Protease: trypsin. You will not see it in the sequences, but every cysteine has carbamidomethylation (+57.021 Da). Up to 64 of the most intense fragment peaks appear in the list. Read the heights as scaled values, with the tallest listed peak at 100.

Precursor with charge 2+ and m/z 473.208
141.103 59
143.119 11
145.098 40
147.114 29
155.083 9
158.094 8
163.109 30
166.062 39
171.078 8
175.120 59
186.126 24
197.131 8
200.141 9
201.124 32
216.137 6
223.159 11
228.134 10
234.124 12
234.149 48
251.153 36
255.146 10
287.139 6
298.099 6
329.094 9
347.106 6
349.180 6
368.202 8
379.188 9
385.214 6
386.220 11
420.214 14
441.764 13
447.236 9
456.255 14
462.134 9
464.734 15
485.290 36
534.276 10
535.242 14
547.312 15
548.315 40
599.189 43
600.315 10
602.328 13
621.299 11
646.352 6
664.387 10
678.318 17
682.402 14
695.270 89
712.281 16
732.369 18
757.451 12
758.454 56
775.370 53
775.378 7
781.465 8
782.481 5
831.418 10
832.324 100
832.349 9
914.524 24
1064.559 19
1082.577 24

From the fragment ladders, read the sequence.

The precursor m/z of 473.208 at charge 2+ translates to a neutral mass of 944.401 Da.

y ladder as read from the C-terminus, with water plus a proton (19.018) as the base:
y1 147.114: +128.096 = K
y2 234.149: +87.035 = S
y3 349.180: +115.031 = D
y4 420.214: +71.034 = A
y5 535.242: +115.028 = D
y6 695.270: +160.028 = C(+57.02)
y7 832.324: +137.054 = H
Taking the last y ion from MH+ leaves 113.08 = L/I

b ions read from the N-terminal end; the starting point is a proton (1.007):
b2 251.153: +250.146 = perhaps H + L/I (order unknown)
b? 712.281: +461.128 = an open gap
Gap between the last b ion and the whole peptide (MH+, less water): 215.12 = perhaps K + S (order unknown)

Answer: the peptide is IHCDADSK, with calculated mass 944.402 Da. The steps do not tell L from I, so the letters chosen there are not shown by the ladders.

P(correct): 0.99
Fragment ions:
y7	832.324
y6	695.270
y2	234.149
b2	251.153
y1	147.114
b6	712.281
y5	535.242
y4	420.214
a2	223.159
internal CDAD	462.134
y3	349.180
y2-H2O	216.137
internal CDA	347.106